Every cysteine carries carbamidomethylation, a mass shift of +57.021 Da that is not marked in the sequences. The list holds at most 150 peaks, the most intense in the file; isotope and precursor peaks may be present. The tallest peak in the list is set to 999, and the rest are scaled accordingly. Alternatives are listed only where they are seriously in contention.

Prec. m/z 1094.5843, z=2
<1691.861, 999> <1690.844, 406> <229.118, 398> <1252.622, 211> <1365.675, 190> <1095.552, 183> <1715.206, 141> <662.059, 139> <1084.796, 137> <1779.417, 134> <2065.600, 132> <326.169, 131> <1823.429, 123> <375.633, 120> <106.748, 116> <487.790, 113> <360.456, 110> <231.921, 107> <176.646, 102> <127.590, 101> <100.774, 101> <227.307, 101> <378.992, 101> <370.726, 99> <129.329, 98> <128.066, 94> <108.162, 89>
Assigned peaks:
229.118	b2
326.169	internal VPE
1252.622	y10
1690.844	y14
Plausible peptides:
- VELGVPEVLMFETEDLVLR, 0.60
- other, 0.40

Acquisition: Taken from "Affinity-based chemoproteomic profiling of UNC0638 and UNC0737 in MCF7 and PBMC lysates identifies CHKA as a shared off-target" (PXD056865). The biological material was derived from Homo sapiens. The sample: strain: MCF7; material: whole cell lysate; extract: affinity pull-down on immobilised UNC0965 (biotinylated UNC0638). The protease here was trypsin. The instrument used was Q Exactive. Where isotope peaks gave a fragment's charge, it was converted to its singly charged m/z.